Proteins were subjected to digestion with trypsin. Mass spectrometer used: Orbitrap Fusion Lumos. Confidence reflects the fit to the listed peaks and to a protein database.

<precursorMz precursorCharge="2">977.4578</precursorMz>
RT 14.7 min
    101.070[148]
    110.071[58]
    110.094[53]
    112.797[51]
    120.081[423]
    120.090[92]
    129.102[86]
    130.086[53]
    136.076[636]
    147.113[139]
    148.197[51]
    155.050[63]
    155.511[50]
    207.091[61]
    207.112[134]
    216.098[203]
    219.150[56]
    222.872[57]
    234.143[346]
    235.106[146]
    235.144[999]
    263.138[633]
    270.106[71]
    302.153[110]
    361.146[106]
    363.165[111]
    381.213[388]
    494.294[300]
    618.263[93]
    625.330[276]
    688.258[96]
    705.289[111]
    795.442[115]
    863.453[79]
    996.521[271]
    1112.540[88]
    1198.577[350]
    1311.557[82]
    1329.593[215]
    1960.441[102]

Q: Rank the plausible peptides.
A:
1. YVFSQMSDSNGLMIFSK (0.99)

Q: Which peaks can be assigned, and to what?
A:
m/z 101.070: immonium Q
m/z 120.081: immonium F
m/z 129.102: y1-H2O
m/z 130.086: y1-NH3
m/z 136.076: immonium Y
m/z 147.113: y1
m/z 207.112: internal-FS-CO
m/z 216.098: internal-SQ
m/z 234.143: y2
m/z 235.106: internal-FS
m/z 235.144: a2
m/z 263.138: b2
m/z 302.153: internal-GLM
m/z 363.165: internal-FSQ
m/z 381.213: y3
m/z 494.294: y4
m/z 625.330: y5
m/z 795.442: y7
m/z 996.521: y9
m/z 1198.577: y11
m/z 1311.557: b12-H2O
m/z 1329.593: b12

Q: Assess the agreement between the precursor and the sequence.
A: Error in ppm: -0.1 (calculated m/z 977.4579).

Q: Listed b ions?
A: b2 and b12.